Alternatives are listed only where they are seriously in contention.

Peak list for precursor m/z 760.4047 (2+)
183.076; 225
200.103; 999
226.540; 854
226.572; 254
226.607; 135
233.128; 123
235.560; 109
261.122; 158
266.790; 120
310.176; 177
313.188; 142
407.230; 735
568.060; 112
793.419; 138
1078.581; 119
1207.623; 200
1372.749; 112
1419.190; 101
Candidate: AQIETLADTAVPYK (90%)
Modified residues: none
Precursor error: +1.2 ppm
Explained intensity: 60%
Backbone bonds with an ion: 5 of 13
Protein match: Uncharacterized protein (SAMN02745226_00394, A0A1M7S0B1)
Residues: 781-794
Taxon: Fervidobacterium gondwanense
Order taken from the database: A1-Q2, T5-V11, Y13-K14
Peaks accounted for:
183.076; 225 <b2-NH3+>
200.103; 999 <b2+>
226.540; 854 <?>
226.572; 254 <?>
226.607; 135 <?>
233.128; 123 <PY-CO internal>
235.560; 109 <?>
261.122; 158 <PY internal>
266.790; 120 <?>
310.176; 177 <y2+>
313.188; 142 <b3+>
407.230; 735 <y3+>
568.060; 112 <?>
793.419; 138 <?>
1078.581; 119 <y10+>
1207.623; 200 <y11+>
1372.749; 112 <?>
1419.190; 101 <?>

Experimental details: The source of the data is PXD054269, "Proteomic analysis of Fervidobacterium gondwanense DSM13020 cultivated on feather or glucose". The sample was sourced from Fervidobacterium gondwanense DSM 13020. The sample: strain: DSM 13020; genome: CP126501. Digest: trypsin. The instrument in this experiment was Orbitrap Exploris 480.